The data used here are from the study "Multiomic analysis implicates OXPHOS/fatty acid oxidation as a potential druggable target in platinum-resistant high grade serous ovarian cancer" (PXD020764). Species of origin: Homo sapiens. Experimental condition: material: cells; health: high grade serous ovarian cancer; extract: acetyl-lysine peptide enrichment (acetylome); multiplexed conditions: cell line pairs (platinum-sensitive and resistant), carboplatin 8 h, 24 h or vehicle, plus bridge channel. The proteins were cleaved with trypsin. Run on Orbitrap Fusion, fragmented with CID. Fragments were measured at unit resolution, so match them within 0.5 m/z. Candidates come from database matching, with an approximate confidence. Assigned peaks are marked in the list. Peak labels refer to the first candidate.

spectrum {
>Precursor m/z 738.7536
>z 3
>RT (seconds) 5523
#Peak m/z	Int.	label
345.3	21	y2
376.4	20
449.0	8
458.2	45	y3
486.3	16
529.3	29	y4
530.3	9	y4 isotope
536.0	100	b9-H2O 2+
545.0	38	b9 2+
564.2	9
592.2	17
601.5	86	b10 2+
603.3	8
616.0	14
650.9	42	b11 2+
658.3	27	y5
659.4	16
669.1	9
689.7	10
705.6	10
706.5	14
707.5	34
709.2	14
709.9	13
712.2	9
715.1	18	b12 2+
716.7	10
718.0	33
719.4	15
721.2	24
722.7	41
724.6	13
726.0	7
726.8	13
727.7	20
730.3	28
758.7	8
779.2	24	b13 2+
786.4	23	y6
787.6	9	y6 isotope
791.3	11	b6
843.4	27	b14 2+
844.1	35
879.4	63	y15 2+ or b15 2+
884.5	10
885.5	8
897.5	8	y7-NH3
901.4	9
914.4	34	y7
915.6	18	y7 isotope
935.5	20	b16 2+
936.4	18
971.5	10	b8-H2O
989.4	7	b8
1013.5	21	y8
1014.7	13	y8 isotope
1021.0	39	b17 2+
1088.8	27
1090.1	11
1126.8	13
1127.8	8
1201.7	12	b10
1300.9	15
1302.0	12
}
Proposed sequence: [TMT6plex]-LGGNYGPTVLVQQEALK[Acetyl]R
P(correct): 99%
Modifications: a TMT 6/10/11-plex tag on the N-terminus and acetylation on K17; Formula: C96[13C]4H165N26[15N]O29; Cleavages seen: 11 of 17; Measured neutral mass: 2213.239 Da